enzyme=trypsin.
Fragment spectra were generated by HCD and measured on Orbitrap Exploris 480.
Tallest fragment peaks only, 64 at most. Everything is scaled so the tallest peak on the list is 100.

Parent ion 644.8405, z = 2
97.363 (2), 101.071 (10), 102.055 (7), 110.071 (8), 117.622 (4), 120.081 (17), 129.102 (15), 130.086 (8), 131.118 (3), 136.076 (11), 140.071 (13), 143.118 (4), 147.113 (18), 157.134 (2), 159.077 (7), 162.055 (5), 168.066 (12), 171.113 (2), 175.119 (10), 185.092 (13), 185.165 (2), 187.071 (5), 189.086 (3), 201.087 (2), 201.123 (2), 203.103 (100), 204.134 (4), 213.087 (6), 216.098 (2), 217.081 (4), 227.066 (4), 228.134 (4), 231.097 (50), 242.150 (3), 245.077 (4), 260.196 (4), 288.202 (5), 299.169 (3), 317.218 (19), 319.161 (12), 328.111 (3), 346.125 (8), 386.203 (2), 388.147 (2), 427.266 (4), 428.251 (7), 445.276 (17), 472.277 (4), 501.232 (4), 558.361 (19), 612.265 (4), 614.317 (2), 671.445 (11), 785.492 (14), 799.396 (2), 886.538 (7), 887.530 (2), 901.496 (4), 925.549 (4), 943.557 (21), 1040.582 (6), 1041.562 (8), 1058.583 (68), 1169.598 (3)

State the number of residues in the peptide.
It has 12 residues.

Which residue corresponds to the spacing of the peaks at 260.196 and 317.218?
Measured gap 57.022 versus residue mass 57.021: a match to glycine (G).

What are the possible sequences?
TEDGTNLLQGLK, probability 99%

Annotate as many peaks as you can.
203.10 = a2, 1058.58 = y10, 231.10 = b2, 943.56 = y9, 558.36 = y5, 317.22 = y3, 147.11 = y1, 445.28 = y4, 129.10 = y1-H2O, 785.49 = y7, 671.45 = y6, 101.07 = immonium Q, 130.09 = y1-NH3, 1041.56 = y10-NH3, 346.13 = b3, 102.06 = immonium E, 159.08 = internal GT, 886.54 = y8, 428.25 = y4-NH3, 1040.58 = y10-H2O, 213.09 = b2-H2O, 245.08 = internal ED, 427.27 = y4-H2O, 217.08 = internal ED-CO, 260.20 = y2, 925.55 = y9-H2O, 143.12 = internal GL-CO, 227.07 = internal ED-H2O, 228.13 = internal NL, 472.28 = y9^2+, 242.15 = internal LQ, 299.17 = internal LQG, 328.11 = b3-H2O, 216.10 = internal TN, 388.15 = internal DGTN, 171.11 = internal GL, 386.20 = internal GTNL

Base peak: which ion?
The peak at m/z 203.103 is a2: the first 2 residues (TE), charge 1+, minus CO.

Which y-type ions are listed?
y1, y2, y3, y4, y5, y6, y7, y8, y9 and y10.